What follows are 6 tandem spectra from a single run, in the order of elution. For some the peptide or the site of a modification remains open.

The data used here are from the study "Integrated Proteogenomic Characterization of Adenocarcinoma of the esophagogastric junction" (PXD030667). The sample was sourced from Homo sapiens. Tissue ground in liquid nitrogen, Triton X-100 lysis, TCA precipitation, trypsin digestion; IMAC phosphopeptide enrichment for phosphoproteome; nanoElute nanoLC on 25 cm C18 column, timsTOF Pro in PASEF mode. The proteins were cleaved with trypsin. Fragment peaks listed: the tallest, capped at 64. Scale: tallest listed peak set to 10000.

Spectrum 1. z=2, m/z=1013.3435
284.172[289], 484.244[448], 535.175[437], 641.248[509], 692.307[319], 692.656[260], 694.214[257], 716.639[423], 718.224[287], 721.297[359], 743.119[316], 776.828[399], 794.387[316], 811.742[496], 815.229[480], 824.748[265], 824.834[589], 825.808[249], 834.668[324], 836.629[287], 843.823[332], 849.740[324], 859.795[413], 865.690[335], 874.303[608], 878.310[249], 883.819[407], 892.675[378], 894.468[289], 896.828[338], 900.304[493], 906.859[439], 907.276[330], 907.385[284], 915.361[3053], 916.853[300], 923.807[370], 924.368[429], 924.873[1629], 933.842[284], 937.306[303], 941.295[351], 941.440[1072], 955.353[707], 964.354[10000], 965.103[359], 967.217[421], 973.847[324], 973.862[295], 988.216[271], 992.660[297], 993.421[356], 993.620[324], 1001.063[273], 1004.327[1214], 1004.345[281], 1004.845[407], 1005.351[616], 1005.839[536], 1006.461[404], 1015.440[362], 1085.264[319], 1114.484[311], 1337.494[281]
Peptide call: YDEGS[+79.9663]GGS[+79.9663]GDEGRDEAHK 85%; else Y[+79.9663]DEGSGGS[+79.9663]GDEGRDEAHK 5%
Modifications: phosphorylation on S5 and phosphorylation on S8
Chemical formula: C73H110N24O40P2
Source protein: ATP-dependent DNA helicase Q5 (RECQL5, O94762)
Location: 484-501
Species: Homo sapiens
Order not fixed by the main ion series: Y1-D2, E3-G6, G7-D10, E11-D14, E15-A16, H17-K18
Ions assigned (top candidate): precursor-H3PO4^2 at 964.354, y8 at 941.440, precursor-NH3^2 isotope at 1005.351, y16^2 at 874.303, b8-H3PO4 at 815.229, y4 at 484.244, precursor-NH3^2 at 1004.845, b10 at 1085.264, y7-H2O at 794.387, y2 at 284.172, precursor-H2O^2 at 1004.345, y12 at 1337.494

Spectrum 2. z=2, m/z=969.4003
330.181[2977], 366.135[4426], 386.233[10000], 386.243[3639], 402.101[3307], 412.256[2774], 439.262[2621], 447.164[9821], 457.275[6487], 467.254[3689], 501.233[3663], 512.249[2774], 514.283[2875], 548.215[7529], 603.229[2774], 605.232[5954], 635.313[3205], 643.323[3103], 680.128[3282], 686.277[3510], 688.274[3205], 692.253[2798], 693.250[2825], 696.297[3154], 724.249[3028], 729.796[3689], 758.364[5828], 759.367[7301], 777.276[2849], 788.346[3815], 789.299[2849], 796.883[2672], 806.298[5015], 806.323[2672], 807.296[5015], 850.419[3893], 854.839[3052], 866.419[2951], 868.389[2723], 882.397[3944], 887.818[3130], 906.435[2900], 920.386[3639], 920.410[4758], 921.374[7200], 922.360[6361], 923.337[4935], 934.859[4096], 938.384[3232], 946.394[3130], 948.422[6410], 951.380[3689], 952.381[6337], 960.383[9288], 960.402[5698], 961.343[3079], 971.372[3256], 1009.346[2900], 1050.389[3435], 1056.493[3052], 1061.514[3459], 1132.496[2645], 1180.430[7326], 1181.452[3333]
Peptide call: KTGVAGEDMQDNSGTY[+79.9663]GK 95%
Modifications: phosphorylation on Y16
Chemical formula: C75H121N22O34PS
Source protein: Protein kinase C delta type (PRKCD, Q05655)
Location: 319-336
Species: Homo sapiens
Order not fixed by the main ion series: K1-T2, G3-V4, G6-D8, M9-D11, Y16-K18
Ions assigned: y3 at 447.164, y4 at 548.215, y10 at 1180.430, b5 at 457.275, y5 at 605.232, b8 at 758.364, precursor-H2O^2 at 960.402, y7 at 806.298, y7 isotope at 807.296, precursor-H3PO4^2 at 920.410, b4 at 386.243, b17-NH3^2 at 887.818, y16^2 at 854.839, y6 at 692.253, b11 at 1132.496, b5-H2O at 439.262

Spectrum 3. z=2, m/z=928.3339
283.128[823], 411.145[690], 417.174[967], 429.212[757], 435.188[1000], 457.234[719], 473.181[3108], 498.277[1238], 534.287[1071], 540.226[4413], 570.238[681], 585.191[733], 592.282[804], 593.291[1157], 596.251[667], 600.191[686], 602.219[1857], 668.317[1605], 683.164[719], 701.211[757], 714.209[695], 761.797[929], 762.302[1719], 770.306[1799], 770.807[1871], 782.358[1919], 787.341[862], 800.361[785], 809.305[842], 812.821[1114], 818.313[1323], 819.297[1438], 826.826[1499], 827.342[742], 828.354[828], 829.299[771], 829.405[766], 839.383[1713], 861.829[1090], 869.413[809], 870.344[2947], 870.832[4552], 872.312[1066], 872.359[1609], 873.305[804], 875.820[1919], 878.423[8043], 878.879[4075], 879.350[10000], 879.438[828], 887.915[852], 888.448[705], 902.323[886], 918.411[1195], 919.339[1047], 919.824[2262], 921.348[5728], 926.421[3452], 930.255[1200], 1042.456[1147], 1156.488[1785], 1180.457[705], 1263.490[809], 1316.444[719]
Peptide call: SMGS[+79.9663]QEDDSGNKPSSYS 95%
Modifications: phosphorylation on S4
Chemical formula: C69H107N20O36PS
Source protein: COP9 signalosome complex subunit 3 (COPS3, Q9UNS2)
Location: 407-423
Species: Homo sapiens
Order not fixed by the main ion series: S1-M2, G3-E6, P13-Y16
Ions assigned: precursor-H3PO4^2 at 879.350, y5 at 540.226, y9 at 926.421, b5-H3PO4 at 473.181, precursor-NH3^2 at 919.824, y7 at 782.358, b16^2 at 875.820, y15-H3PO4^2 isotope at 770.807, b6-H3PO4 at 602.219, y15-H3PO4^2 at 770.306, y11 at 1156.488, y8 at 839.383, y6 at 668.317, b16-H3PO4^2 at 826.826, y15^2 at 819.297, b8 at 930.255, precursor-H2O^2 at 919.339, internal-PSSY at 435.188, b6-NH3 at 683.164, b12 at 1316.444, y11-NH3^2 at 570.238

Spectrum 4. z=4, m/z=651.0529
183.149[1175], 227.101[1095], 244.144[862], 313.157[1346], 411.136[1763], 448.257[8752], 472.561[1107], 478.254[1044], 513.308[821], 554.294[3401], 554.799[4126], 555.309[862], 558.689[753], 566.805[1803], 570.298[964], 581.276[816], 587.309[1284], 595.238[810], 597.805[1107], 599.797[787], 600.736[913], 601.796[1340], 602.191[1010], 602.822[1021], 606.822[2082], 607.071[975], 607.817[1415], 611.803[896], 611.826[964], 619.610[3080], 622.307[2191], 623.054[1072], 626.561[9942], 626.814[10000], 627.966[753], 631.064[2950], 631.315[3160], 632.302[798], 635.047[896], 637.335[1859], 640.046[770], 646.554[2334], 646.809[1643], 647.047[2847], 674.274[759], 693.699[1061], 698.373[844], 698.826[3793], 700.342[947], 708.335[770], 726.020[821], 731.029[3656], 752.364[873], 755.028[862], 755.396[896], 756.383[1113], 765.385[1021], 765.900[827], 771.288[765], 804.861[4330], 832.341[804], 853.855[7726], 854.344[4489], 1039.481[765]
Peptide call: SRS[+79.9663]PITTNHRPS[+79.9663]PDPEQRPLR 80%; else S[+79.9663]RSPITTNHRPS[+79.9663]PDPEQRPLR 5%
Source protein: Transcription factor ETV6 (ETV6, P41212)
Location: 182-202
Species: Homo sapiens
Ions assigned (top candidate): precursor-H3PO4^4 isotope at 626.814, precursor-H3PO4^4 at 626.561, y7^2 at 448.257, b14^2 at 853.855, b14-H3PO4^2 at 804.861, y9^2 isotope at 554.799, b12-H3PO4^2 at 698.826, y18^3 at 731.029, y9^2 at 554.294, precursor-H2O^4 at 646.554, y11-H3PO4^2 at 637.335, b10-H3PO4^2 at 566.805, b3 at 411.136, precursor-NH3^4 at 646.809, b3-H3PO4 at 313.157, internal-PE at 227.101, b2 at 244.144

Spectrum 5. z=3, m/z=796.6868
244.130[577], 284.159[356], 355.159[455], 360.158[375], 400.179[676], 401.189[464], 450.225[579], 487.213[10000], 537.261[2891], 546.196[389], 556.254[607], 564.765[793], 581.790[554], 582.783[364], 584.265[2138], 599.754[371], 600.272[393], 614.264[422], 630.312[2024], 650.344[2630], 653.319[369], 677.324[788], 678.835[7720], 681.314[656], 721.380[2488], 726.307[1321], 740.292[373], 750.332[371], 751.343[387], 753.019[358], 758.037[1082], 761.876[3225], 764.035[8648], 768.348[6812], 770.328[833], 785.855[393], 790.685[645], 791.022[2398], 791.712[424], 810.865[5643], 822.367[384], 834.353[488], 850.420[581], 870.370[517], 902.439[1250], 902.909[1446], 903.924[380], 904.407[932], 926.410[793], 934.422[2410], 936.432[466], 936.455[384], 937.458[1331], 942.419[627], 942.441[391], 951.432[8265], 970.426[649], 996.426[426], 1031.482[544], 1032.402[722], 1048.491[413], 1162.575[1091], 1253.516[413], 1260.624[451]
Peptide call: DKDQPPSPS[+79.9663]PPPQSEALSSTSR 99%
Modifications: phosphorylation on S9
Chemical formula: C96H155N28O41P
Source protein: Vacuolar fusion protein MON1 homolog B (MON1B, Q7L1V2)
Location: 53-74
Species: Homo sapiens
Order not fixed by the main ion series: D1-K2, D3-Q4, P8-S9, P12-Q13, S19-R22
Ions assigned: b4 at 487.213, precursor-H3PO4^3 at 764.035, y18^2 at 951.432, y13^2 at 678.835, b7 at 768.348, y15^2 at 810.865, y15-H3PO4^2 at 761.876, y5 at 537.261, y6 at 650.344, y7 at 721.380, b9-H3PO4 at 934.422, precursor-NH3^3 at 791.022, b5 at 584.265, y12^2 at 630.312, y17^2 at 902.909, y9 at 937.458, b13^2 at 726.307, y18-H3PO4^2 at 902.439, y11 at 1162.575, b11-H3PO4^2 at 564.765, b17^2 at 926.410, b13-H3PO4^2 at 677.324, b9 at 1032.402, b6 at 681.314, precursor-H2O^3 at 790.685, y8 at 850.420, y4 at 450.225, b2 at 244.130, y11^2 at 581.790, b10-H3PO4 at 1031.482, b15^2 at 834.353, y10-NH3 at 1048.491, y18-H2O^2 at 942.441, internal-PPSPS[+79.9663] at 546.196, b7-H2O at 750.332, a6 at 653.319

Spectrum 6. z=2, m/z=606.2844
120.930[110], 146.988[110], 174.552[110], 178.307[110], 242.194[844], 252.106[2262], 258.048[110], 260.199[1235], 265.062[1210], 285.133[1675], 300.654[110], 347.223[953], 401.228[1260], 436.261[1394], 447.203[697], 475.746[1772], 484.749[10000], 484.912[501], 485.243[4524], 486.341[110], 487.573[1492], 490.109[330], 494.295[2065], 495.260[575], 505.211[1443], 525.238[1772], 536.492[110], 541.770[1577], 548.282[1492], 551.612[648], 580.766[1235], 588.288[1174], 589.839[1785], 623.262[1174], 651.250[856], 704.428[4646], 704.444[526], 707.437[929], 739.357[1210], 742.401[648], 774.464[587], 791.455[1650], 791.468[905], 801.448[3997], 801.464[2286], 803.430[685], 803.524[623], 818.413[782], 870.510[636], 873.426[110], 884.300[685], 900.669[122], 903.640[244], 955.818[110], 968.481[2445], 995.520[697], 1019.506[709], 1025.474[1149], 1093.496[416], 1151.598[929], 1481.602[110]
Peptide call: ENPS[+79.9663]PLFSIK 99%
Modifications: phosphorylation on S4
Chemical formula: C52H83N12O19P
Source protein: PHD and RING finger domain-containing protein 1 (PHRF1, Q9P1Y6)
Location: 811-820
Species: Homo sapiens
Order not fixed by the main ion series: P3-S4, P5-L6, I9-K10
Ions assigned: y8^2 at 484.749, y6 at 704.428, y8 at 968.481, y4 at 494.295, y8-H2O^2 at 475.746, y9^2 at 541.770, y2 at 260.199, y3 at 347.223, y8-H3PO4 at 870.510